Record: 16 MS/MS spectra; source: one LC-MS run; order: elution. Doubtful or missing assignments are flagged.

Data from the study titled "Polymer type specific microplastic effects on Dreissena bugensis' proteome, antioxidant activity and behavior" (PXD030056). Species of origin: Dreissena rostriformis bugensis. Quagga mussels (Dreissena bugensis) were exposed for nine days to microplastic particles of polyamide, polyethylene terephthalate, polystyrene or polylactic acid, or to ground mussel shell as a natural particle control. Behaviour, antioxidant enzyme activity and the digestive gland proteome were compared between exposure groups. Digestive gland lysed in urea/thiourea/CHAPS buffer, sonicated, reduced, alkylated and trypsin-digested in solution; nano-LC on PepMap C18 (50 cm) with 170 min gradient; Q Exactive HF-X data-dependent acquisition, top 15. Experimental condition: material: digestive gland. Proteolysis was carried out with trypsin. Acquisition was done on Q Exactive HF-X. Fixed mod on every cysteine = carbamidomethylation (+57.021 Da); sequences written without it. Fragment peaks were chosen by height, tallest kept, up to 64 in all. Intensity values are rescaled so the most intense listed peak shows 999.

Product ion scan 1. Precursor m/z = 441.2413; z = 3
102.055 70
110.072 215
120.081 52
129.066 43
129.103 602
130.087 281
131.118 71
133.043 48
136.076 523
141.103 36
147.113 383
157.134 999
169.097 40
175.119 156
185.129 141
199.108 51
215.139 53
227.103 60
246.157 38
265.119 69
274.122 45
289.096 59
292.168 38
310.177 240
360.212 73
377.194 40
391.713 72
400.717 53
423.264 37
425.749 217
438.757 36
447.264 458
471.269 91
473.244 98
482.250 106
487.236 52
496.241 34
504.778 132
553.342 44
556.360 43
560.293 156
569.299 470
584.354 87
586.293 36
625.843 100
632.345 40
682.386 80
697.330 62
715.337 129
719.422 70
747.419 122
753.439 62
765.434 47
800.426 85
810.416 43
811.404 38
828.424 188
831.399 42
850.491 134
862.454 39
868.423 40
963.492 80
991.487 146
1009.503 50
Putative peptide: ALDREAKDIYK
Assignment confidence: moderate
Ion assignments: 102.055 is imm(E) | 129.103 is y_1-H2O | 130.087 is y_1-NH3 | 136.076 is imm(Y) | 147.113 is y_1 | 157.134 is a_2 | 185.129 is b_2 | 292.168 is y_2-H2O | 310.177 is y_2 | 360.212 is y_6-H2O 2+ | 423.264 is y_3 | 560.293 is y_9-H2O 2+ | 569.299 is y_9 2+ | 625.843 is y_10 2+

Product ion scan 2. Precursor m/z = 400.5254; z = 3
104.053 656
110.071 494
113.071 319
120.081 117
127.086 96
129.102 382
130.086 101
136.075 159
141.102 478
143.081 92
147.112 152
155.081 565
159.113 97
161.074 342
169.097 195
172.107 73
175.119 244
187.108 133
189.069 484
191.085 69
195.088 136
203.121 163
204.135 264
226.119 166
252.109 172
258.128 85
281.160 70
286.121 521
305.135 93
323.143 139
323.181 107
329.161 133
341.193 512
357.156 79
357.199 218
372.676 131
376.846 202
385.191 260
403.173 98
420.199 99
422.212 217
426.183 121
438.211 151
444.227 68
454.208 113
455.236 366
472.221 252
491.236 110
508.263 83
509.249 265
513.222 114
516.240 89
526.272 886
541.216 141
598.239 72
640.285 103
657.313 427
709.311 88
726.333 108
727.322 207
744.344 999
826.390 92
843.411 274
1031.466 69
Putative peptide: APGMVSMANHGK
Assignment confidence: very strong
Modified residues: none | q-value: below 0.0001
Ion assignments: 104.053 is imm(M) | 110.071 is imm(H) | 127.086 is internal-PG-CO | 129.102 is y_1-H2O | 130.086 is y_1-NH3 | 141.102 is a_2 | 147.112 is y_1 | 155.081 is internal-PG | 161.074 is internal-GM-CO | 169.097 is b_2 | 187.108 is y_2-NH3 | 189.069 is internal-GM | 195.088 is internal-HG | 204.135 is y_2 | 226.119 is b_3 | 252.109 is internal-NH | 286.121 is internal-PGM | 323.143 is internal-ANH | 323.181 is y_3-H2O | 329.161 is y_6 2+ | 341.193 is y_3 | 357.156 is b_4 | 372.676 is y_7 2+ | 376.846 is y_11 3+ | 385.191 is internal-PGMV | 422.212 is y_8 2+ | 438.211 is b_5-H2O | 455.236 is y_4 | 472.221 is internal-PGMVS | 509.249 is y_5-NH3 | 516.240 is y_10 2+ | 526.272 is y_5 | 640.285 is y_6-NH3 | 657.313 is y_6 | 726.333 is y_7-H2O | 727.322 is b_8-H2O | 744.344 is y_7 | 826.390 is y_8-NH3 | 843.411 is y_8 | 1031.466 is y_10

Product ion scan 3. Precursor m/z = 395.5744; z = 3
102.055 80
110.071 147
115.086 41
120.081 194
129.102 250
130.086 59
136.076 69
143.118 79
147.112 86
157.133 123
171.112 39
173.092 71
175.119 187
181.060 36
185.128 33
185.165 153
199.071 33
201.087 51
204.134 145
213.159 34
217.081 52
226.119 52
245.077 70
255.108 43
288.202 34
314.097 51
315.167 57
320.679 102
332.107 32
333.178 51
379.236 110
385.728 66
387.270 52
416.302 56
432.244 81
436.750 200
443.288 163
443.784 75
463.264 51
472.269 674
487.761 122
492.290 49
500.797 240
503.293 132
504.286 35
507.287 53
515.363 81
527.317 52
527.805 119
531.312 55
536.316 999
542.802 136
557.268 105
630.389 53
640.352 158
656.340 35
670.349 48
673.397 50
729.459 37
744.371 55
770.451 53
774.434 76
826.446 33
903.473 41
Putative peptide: LADRVDVIRK
Assignment confidence: very strong
Modified residues: none | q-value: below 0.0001
Ion assignments: 129.102 is y_1-H2O | 130.086 is y_1-NH3 | 147.112 is y_1 | 157.133 is a_2 | 185.128 is b_2 | 443.288 is y_7 2+ | 500.797 is y_8 2+ | 515.363 is y_4 | 527.805 is y_9-NH3 2+ | 536.316 is y_9 2+ | 630.389 is y_5 | 670.349 is b_6 | 729.459 is y_6

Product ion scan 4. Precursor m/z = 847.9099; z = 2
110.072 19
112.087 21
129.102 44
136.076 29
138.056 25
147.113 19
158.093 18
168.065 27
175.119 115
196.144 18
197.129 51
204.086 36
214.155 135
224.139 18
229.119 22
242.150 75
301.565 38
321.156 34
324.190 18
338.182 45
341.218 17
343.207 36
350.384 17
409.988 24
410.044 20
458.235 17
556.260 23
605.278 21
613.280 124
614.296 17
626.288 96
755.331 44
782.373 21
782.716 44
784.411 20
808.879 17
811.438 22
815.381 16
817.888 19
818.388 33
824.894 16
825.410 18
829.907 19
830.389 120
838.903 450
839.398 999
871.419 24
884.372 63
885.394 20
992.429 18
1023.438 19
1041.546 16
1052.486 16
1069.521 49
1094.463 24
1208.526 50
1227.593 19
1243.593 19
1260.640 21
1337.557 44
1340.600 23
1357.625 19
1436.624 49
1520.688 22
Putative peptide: QIVENAREESSNYR
Assignment confidence: very strong
Modified residues: none | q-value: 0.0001
Ion assignments: 112.087 is imm(R-NH3) | 136.076 is imm(Y) | 158.093 is y_1-NH3 | 175.119 is y_1 | 214.155 is a_2 | 224.139 is b_2-H2O | 229.119 is internal-VE | 242.150 is b_2 | 321.156 is y_2-NH3 | 324.190 is b_3-NH3 | 338.182 is y_2 | 341.218 is b_3 | 556.260 is y_9 2+ | 613.280 is y_10 2+ | 626.288 is y_5 | 755.331 is y_6 | 811.438 is b_7 | 838.903 is parent-H2O 2+ | 839.398 is parent-NH3 2+ | 884.372 is y_7 | 1023.438 is y_8-NH3 | 1069.521 is b_9 | 1208.526 is y_10-NH3 | 1243.593 is b_11 | 1337.557 is y_11-NH3 | 1340.600 is b_12-NH3 | 1357.625 is b_12 | 1436.624 is y_12-NH3 | 1520.688 is b_13

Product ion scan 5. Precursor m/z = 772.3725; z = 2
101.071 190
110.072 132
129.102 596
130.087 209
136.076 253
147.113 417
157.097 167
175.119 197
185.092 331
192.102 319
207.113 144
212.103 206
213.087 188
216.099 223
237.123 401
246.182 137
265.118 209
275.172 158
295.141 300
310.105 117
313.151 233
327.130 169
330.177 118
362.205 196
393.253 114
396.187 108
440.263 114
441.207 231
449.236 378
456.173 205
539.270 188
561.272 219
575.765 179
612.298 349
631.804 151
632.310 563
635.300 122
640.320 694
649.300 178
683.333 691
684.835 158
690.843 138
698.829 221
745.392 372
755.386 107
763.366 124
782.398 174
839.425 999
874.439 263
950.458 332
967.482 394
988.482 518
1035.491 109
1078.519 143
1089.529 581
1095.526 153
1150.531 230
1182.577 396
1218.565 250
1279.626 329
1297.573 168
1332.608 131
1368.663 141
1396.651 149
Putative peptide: YTPSQQGVAYSSGAK
Assignment confidence: very strong
Modified residues: none | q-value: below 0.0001
Ion assignments: 101.071 is imm(Q) | 129.102 is y_1-H2O | 130.087 is y_1-NH3 | 136.076 is imm(Y) | 147.113 is y_1 | 157.097 is internal-GV | 185.092 is internal-PS | 216.099 is internal-SQ | 237.123 is a_2 | 265.118 is b_2 | 275.172 is y_3 | 295.141 is internal-PSQ-H2O | 313.151 is internal-PSQ | 362.205 is y_4 | 441.207 is internal-PSQQ | 449.236 is y_5 | 539.270 is y_11-H2O 2+ | 612.298 is y_6 | 631.804 is y_13-NH3 2+ | 640.320 is y_13 2+ | 683.333 is y_7 | 690.843 is y_14 2+ | 763.366 is parent-H2O 2+ | 782.398 is y_8 | 839.425 is y_9 | 950.458 is y_10-NH3 | 967.482 is y_10 | 1078.519 is y_11-NH3 | 1182.577 is y_12 | 1279.626 is y_13

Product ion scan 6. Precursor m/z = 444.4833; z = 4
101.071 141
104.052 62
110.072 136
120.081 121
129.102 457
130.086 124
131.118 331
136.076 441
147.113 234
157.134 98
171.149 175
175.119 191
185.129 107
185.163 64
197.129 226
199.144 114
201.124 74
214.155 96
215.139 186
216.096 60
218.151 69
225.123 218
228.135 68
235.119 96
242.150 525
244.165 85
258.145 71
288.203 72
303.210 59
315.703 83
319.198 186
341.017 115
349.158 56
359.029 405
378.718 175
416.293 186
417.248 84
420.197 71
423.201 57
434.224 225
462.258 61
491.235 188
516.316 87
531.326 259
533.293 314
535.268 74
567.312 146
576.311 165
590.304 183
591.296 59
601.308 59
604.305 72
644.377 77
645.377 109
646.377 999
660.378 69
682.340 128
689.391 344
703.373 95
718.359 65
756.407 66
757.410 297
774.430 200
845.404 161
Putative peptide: VPHNAAVQIYDYKEK
Assignment confidence: strong
Modified residues: none | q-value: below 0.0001
Ion assignments: 101.071 is imm(Q) | 110.072 is imm(H) | 129.102 is y_1-H2O | 130.086 is y_1-NH3 | 136.076 is imm(Y) | 147.113 is y_1 | 197.129 is b_2 | 258.145 is y_2-H2O | 423.201 is y_6 2+ | 535.268 is y_8-NH3 2+ | 567.312 is y_4 | 590.304 is b_6 | 682.340 is y_5 | 845.404 is y_6

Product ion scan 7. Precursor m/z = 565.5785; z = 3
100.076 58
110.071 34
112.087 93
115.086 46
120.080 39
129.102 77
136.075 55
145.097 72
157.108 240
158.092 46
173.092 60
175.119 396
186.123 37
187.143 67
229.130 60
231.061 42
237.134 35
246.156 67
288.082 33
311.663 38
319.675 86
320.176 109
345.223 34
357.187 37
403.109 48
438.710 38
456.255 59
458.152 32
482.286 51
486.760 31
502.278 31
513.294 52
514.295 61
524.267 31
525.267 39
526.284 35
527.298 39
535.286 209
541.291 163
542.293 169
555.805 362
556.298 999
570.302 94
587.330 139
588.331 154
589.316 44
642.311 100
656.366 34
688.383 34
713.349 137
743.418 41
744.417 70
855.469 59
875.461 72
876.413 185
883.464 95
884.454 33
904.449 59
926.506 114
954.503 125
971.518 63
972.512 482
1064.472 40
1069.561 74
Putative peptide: ATIDDDGMYACHVAR
Assignment confidence: very strong
Modified residues: only the fixed ones | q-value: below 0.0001
Ion assignments: 110.071 is imm(H) | 112.087 is imm(R-NH3) | 136.075 is imm(Y) | 145.097 is a_2 | 157.108 is y_1-H2O | 158.092 is y_1-NH3 | 173.092 is b_2 | 175.119 is y_1 | 229.130 is y_2-NH3 | 246.156 is y_2 | 288.082 is internal-DDG | 345.223 is y_3 | 403.109 is internal-DDDG | 438.710 is y_7 2+ | 482.286 is y_4 | 642.311 is y_5 | 713.349 is y_6 | 876.413 is y_7 | 1064.472 is y_9

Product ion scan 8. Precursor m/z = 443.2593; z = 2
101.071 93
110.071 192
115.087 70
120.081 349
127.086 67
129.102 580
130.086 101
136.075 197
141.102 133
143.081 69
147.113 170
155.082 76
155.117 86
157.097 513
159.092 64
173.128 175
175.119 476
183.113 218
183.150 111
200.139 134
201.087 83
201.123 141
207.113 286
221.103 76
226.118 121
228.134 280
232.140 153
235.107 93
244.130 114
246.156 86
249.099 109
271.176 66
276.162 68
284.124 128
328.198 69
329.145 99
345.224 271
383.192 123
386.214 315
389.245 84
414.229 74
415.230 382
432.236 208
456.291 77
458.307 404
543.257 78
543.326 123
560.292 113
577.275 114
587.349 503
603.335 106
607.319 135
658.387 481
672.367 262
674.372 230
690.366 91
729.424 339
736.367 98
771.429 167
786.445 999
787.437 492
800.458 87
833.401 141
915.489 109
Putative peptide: VGAAEIIGR
Assignment confidence: very strong
Modified residues: none | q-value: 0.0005
Ion assignments: 115.087 is internal-AA-CO | 129.102 is a_2 | 143.081 is internal-AA | 157.097 is b_2 | 175.119 is y_1 | 200.139 is a_3 | 201.087 is internal-AE | 228.134 is b_3 | 232.140 is y_2 | 328.198 is y_3-NH3 | 329.145 is internal-GAAE | 345.224 is y_3 | 458.307 is y_4 | 587.349 is y_5 | 658.387 is y_6 | 729.424 is y_7 | 786.445 is y_8

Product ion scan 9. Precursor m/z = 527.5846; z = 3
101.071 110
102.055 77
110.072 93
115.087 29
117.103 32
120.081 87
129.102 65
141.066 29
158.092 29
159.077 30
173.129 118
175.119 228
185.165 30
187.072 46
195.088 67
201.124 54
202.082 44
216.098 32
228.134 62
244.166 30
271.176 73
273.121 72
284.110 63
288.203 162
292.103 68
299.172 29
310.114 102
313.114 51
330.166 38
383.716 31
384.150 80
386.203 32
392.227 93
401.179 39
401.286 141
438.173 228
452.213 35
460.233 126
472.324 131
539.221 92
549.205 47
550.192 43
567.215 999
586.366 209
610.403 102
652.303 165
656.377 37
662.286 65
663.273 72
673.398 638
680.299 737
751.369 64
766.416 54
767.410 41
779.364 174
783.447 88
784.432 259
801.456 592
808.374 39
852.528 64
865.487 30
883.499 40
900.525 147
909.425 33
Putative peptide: ADEIDKTNSFPGMR
Assignment confidence: strong
Modified residues: none | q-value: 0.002
Ion assignments: 102.055 is imm(E) | 120.081 is imm(F) | 158.092 is y_1-NH3 | 159.077 is a_2 | 175.119 is y_1 | 187.072 is b_2 | 460.233 is y_4 | 808.374 is y_7 | 909.425 is y_8
Looks chimeric with: HGDQELVQSNAILR [z=3] - 195.088 is b_2 | 288.203 is y_2 | 310.114 is b_3 | 401.286 is y_3 | 438.173 is b_4 | 472.324 is y_4 | 567.215 is b_5 | 586.366 is y_5 | 673.398 is y_6 | 680.299 is b_6 | 779.364 is b_7 | 801.456 is y_7 | 900.525 is y_8

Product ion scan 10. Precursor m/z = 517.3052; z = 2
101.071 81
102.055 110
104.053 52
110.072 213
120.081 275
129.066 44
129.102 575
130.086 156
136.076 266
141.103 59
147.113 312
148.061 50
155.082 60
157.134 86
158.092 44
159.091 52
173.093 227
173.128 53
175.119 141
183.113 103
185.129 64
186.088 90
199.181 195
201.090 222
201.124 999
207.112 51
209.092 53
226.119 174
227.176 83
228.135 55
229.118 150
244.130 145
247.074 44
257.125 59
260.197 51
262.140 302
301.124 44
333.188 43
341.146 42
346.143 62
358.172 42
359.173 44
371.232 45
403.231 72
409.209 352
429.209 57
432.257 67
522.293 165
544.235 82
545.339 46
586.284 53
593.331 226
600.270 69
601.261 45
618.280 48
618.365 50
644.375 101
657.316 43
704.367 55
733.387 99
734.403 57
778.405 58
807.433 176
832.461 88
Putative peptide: ILYGAIGAGAK
Assignment confidence: strong
Modified residues: none | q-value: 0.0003
Ion assignments: 129.102 is y_1-H2O | 130.086 is y_1-NH3 | 136.076 is imm(Y) | 147.113 is y_1 | 186.088 is internal-GAG | 199.181 is a_2 | 201.124 is y_2-NH3 | 227.176 is b_2 | 257.125 is internal-GAGA | 403.231 is y_5 | 644.375 is y_8 | 807.433 is y_9
Looks chimeric with: DLDKNADGQALFDK [z=3] - 229.118 is b_2 | 262.140 is y_2 | 409.209 is y_3 | 522.293 is y_4 | 586.284 is b_5 | 593.331 is y_5

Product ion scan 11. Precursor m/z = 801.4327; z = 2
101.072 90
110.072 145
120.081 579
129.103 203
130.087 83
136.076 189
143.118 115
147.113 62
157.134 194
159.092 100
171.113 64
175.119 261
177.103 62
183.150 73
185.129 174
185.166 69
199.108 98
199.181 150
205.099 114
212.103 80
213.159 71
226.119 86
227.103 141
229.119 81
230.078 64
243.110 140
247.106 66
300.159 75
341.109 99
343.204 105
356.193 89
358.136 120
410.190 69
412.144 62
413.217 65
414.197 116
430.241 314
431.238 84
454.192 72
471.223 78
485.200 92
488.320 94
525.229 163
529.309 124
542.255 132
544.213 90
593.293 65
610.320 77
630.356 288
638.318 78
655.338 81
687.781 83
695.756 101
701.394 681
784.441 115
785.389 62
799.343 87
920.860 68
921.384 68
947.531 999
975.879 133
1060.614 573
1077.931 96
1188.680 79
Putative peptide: ALDNQLFVATVSPAR
Assignment confidence: very strong
Modified residues: none | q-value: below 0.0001
Ion assignments: 101.072 is imm(Q) | 120.081 is imm(F) | 143.118 is internal-VA-CO | 157.134 is a_2 | 171.113 is internal-VA | 175.119 is y_1 | 185.129 is b_2 | 229.119 is internal-LD | 230.078 is internal-DN | 243.110 is internal-NQ | 300.159 is b_3 | 356.193 is internal-NQL | 358.136 is internal-DNQ | 413.217 is y_4-NH3 | 414.197 is b_4 | 430.241 is y_4 | 471.223 is internal-LDNQ | 525.229 is b_5-NH3 | 529.309 is y_5 | 542.255 is b_5 | 630.356 is y_6 | 638.318 is b_6-NH3 | 655.338 is b_6 | 701.394 is y_7 | 785.389 is b_7-NH3 | 947.531 is y_9 | 1060.614 is y_10 | 1188.680 is y_11

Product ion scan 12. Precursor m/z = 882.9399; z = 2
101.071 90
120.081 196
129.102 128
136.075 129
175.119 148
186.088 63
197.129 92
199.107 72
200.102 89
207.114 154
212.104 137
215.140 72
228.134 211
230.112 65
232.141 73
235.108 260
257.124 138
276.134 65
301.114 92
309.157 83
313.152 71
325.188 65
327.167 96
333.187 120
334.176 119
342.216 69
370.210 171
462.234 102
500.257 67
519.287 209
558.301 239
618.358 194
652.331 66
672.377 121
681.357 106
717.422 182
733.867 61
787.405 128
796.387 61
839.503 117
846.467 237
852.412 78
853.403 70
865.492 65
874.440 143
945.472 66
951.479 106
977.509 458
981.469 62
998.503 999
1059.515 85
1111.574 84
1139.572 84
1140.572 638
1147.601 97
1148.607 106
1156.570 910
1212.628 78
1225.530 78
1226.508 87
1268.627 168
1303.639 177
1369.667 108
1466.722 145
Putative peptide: SFVQFPNASDANAALGR
Assignment confidence: very strong
Modified residues: none | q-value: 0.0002
Ion assignments: 101.071 is imm(Q) | 120.081 is imm(F) | 175.119 is y_1 | 207.114 is a_2 | 232.141 is y_2 | 235.108 is b_2 | 257.124 is internal-ANA | 334.176 is b_3 | 370.210 is internal-NAAL | 462.234 is b_4 | 652.331 is y_13 2+ | 672.377 is y_7 | 787.405 is y_8 | 874.440 is y_9 | 945.472 is y_10 | 1059.515 is y_11 | 1156.570 is y_12 | 1303.639 is y_13
Looks chimeric with: ANDPTQYMEVVSVASR [z=2] - 186.088 is b_2 | 301.114 is b_3 | 333.187 is y_3 | 519.287 is y_5 | 618.358 is y_6 | 717.422 is y_7 | 846.467 is y_8 | 977.509 is y_9 | 1140.572 is y_10 | 1268.627 is y_11 | 1466.722 is y_13

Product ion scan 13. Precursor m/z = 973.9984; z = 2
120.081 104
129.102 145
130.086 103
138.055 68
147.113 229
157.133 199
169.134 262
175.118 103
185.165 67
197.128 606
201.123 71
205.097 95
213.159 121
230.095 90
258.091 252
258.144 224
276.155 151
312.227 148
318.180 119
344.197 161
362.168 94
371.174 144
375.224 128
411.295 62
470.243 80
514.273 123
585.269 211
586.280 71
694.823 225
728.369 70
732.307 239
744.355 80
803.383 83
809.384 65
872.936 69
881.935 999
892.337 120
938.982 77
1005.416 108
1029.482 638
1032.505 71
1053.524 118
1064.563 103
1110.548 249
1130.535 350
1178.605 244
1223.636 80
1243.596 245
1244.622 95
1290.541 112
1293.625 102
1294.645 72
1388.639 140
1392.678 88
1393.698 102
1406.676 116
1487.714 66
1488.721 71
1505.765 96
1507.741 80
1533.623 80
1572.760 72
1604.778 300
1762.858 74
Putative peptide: ALPCLVDIRFEEEVEK
Assignment confidence: very strong
Modified residues: only the fixed ones | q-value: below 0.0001
Ion assignments: 120.081 is imm(F) | 129.102 is y_1-H2O | 130.086 is y_1-NH3 | 147.113 is y_1 | 157.133 is a_2 | 258.144 is y_2-H2O | 276.155 is y_2 | 371.174 is internal-LPC | 375.224 is y_3 | 470.243 is internal-PCLV | 585.269 is internal-PCLVD | 744.355 is y_6-H2O | 872.936 is y_14-H2O 2+ | 881.935 is y_14 2+ | 1178.605 is y_9 | 1293.625 is y_10 | 1392.678 is y_11 | 1505.765 is y_12 | 1572.760 is b_13 | 1762.858 is y_14

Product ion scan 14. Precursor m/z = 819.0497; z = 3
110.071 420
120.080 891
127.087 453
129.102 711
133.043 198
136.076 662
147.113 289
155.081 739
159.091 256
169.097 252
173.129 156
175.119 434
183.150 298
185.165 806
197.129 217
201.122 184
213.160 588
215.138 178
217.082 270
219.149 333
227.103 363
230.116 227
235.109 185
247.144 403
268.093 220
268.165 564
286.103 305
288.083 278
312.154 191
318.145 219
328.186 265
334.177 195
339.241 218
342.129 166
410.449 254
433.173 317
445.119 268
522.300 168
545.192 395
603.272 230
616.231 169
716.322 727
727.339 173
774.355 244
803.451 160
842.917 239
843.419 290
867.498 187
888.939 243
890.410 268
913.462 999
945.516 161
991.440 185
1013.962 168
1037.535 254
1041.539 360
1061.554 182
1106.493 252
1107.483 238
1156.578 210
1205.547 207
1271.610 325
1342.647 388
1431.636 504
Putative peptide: VLDTSFLFDPDVDTYKECYK
Assignment confidence: strong
Modified residues: only the fixed ones | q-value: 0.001
Ion assignments: 120.080 is imm(F) | 129.102 is y_1-H2O | 133.043 is imm(C(cam)) | 136.076 is imm(Y) | 147.113 is y_1 | 185.165 is a_2 | 213.160 is b_2 | 312.154 is internal-PDV | 328.186 is b_3 | 603.272 is y_9 2+ | 727.339 is y_5 | 890.410 is y_6 | 991.440 is y_7 | 1013.962 is y_16 2+ | 1106.493 is y_8 | 1205.547 is y_9

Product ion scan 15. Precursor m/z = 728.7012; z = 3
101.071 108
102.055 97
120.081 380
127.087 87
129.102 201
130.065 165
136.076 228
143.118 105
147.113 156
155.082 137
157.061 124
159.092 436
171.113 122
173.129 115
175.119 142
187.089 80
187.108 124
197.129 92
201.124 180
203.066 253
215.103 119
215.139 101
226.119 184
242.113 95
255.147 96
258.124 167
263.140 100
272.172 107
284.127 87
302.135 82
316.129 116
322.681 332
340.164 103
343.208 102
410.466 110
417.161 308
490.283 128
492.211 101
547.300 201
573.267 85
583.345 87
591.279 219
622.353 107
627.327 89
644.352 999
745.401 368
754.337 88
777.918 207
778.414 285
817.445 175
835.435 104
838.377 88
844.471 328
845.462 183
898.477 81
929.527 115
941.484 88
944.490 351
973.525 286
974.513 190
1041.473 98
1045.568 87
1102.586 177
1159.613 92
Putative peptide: SDVDVNPQNIETHLSQFIK
Assignment confidence: strong
Modified residues: none | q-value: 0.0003
Ion assignments: 101.071 is imm(Q) | 102.055 is imm(E) | 120.081 is imm(F) | 129.102 is y_1-H2O | 147.113 is y_1 | 203.066 is b_2 | 284.127 is b_3-H2O | 302.135 is b_3 | 417.161 is b_4 | 622.353 is y_5 | 777.918 is y_13 2+ | 778.414 is y_13 2+ isotope | 1102.586 is y_9

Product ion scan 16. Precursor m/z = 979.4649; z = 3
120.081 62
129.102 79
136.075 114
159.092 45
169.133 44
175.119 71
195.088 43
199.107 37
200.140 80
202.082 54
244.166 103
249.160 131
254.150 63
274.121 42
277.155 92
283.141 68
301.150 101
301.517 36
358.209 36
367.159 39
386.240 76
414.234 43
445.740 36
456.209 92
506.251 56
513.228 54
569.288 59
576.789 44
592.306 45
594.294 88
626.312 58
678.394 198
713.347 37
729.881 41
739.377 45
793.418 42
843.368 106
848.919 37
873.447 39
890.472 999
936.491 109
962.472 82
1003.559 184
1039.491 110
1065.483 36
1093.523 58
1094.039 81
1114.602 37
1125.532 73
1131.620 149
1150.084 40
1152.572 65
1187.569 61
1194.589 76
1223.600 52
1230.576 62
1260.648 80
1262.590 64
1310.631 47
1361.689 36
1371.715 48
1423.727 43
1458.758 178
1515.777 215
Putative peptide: VSNICLGTM[Oxidation]TFGTTDKGPMGLFFSNPK
Assignment confidence: strong
Modified residues: oxidation on M9 | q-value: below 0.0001
Ion assignments: 120.081 is imm(F) | 129.102 is y_1-H2O | 244.166 is y_2 | 283.141 is b_3-H2O | 301.150 is b_3 | 358.209 is y_3 | 386.240 is a_4 | 414.234 is b_4 | 569.288 is y_10 2+ | 592.306 is y_5 | 739.377 is y_6 | 848.919 is y_16 2+ | 1125.532 is y_21 2+ | 1194.589 is y_11